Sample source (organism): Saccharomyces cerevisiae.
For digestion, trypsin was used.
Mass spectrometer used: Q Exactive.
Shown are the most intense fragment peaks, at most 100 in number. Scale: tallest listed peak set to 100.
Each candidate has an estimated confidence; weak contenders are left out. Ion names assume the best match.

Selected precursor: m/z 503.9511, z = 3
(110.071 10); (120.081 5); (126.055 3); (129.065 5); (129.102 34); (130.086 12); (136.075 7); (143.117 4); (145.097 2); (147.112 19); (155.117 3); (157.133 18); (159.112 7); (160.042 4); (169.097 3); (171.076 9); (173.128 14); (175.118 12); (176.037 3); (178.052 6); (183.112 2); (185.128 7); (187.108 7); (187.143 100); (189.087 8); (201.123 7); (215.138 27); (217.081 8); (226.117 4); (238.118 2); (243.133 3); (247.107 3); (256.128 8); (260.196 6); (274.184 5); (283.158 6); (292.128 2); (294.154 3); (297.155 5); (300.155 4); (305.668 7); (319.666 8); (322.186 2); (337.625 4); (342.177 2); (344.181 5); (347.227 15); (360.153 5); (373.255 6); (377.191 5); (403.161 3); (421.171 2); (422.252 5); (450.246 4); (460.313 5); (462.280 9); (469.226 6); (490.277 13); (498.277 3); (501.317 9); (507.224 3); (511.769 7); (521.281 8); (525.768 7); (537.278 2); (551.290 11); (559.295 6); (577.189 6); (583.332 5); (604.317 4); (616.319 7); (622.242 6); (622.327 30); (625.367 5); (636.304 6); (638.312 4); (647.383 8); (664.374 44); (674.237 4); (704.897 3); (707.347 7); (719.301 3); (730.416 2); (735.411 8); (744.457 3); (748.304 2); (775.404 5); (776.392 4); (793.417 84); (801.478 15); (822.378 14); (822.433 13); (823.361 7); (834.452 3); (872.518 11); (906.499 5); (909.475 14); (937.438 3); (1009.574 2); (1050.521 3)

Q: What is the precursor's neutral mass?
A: Multiplying (m/z − 1.00728) by 3 gives a neutral mass of 1508.831 Da.

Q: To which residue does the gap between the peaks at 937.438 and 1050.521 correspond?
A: Gap: 113.083 | Match: leucine or isoleucine (L/I) | Residue mass: 113.084

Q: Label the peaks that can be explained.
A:
110.071	imm(H)
129.102	y1-H2O
130.086	y1-NH3
147.112	y1
189.087	a2
217.081	b2
260.196	y2
319.666	b6^2
347.227	y3
460.313	y4
469.226	b10^2
498.277	precursor-NH3^3
525.768	b11^2
583.332	y12^2
647.383	y13^2
704.897	y14^2
744.457	y7
801.478	y8
872.518	y9
937.438	b10
1009.574	y10
1050.521	b11

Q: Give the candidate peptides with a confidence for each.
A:
- TDKGVHAGGNLISLK: 0.99

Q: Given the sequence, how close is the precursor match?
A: The theoretical value, m/z 503.9510, yields a relative error of +0.3 ppm.

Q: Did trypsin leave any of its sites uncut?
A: The missed-cleavage count is 1, with no cut after K3.